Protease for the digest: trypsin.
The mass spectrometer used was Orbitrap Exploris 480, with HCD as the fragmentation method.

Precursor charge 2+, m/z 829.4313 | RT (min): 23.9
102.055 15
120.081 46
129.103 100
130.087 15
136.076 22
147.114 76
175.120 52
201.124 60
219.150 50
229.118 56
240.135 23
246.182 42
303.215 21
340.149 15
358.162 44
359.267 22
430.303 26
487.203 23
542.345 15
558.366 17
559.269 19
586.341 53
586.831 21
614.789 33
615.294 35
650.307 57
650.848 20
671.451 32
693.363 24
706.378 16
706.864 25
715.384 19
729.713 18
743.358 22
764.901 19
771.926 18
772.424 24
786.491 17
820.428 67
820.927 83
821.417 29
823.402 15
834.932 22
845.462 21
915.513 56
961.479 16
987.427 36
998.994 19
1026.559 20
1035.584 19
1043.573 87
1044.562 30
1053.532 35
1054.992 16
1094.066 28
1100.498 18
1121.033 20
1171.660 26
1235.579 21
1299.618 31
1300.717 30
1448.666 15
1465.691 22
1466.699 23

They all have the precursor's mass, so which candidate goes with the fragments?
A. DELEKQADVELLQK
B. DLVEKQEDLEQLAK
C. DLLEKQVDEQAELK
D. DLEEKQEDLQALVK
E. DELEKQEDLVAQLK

It's D: DLEEKQEDLQALVK. Looking at matched b and y ions, we get 12 for A, 4 for B, 4 for C, 24 for D and 16 for E.

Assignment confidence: 90%
Explained peaks:
immonium E: 102.055
y1-H2O: 129.103
y1-NH3: 130.087
y1: 147.114
a2: 201.124
b2: 229.118
y2: 246.182
b3-H2O: 340.149
b3: 358.162
y3: 359.267
y4: 430.303
b4: 487.203
y5: 558.366
y10(2+): 586.341
b10(2+): 614.789
b5: 615.294
b11(2+): 650.307
y11(2+): 650.848
y6: 671.451
y12-H2O(2+): 706.378
y12-NH3(2+): 706.864
y12(2+): 715.384
b6: 743.358
y13(2+): 771.926
y13(2+) M+1: 772.424
p-H2O(2+): 820.428
p-NH3(2+): 820.927
y8: 915.513
b8: 987.427
y9-NH3: 1026.559
y9: 1043.573
b9: 1100.498
y10: 1171.660
b11: 1299.618
y11: 1300.717